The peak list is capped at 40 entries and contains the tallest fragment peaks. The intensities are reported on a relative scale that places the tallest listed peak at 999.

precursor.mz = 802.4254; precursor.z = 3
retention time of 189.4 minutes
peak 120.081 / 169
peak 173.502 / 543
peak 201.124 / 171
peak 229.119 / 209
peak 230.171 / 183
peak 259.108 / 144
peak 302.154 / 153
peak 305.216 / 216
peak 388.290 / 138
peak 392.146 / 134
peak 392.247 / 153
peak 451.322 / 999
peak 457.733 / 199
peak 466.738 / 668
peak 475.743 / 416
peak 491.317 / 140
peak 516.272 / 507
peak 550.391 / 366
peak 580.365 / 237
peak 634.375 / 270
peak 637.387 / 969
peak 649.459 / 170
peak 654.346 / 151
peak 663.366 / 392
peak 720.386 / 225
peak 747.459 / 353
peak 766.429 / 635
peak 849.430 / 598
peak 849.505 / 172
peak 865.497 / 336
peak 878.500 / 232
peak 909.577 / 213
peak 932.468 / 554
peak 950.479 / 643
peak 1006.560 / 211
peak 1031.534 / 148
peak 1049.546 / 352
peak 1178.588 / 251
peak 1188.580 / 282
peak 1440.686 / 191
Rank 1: [+304.2071]-EISIMQQC[+57.0215]DSPYVVK[+304.2071]
How sure: 98%
Modified residues: a TMTpro tag on the N-terminus, carbamidomethylation on C8 and a TMTpro tag on K15 | Formula: C93[13C]14H175N21[15N]4O32S2 | Theoretical neutral mass: 2404.2627 Da | Intensity explained: 23% | Source protein: Serine/threonine-protein kinase 3 (Stk3, Q9JI10) | Location: 70-84 | Taxon: Mus musculus | Neutral mass: 2404.254 Da | Residues the ladder does not order: E1-S3, Q7-S10, P11-Y12
Fragment assignments:
451.32  y1
550.39  y2
649.46  y3
909.58  y5
634.38  b3
747.46  b4
878.50  b5
1006.56  b6
305.22  whole tag
Likely co-fragmented peptide: [+304.2071]-SVGDGETVEFDVVEGEK[+304.2071], 3+, precursor 802.08. Ions: b2 491.32, y2 580.37, y3 637.39, b4 663.37, b5 720.39, y4 766.43, b6 849.43, y5 865.50, b7 950.48, b8 1049.55, b9 1178.59, b11 1440.69

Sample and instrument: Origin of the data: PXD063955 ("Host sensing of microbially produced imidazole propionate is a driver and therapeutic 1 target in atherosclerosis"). In terms of species, the sample is from Mus musculus. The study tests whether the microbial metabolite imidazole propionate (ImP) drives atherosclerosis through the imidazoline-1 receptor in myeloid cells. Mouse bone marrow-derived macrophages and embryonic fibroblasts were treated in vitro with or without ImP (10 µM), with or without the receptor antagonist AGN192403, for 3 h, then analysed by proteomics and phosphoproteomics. Digestion of the proteins employed trypsin. The spectra come from Orbitrap Fusion, and fragmentation was by HCD.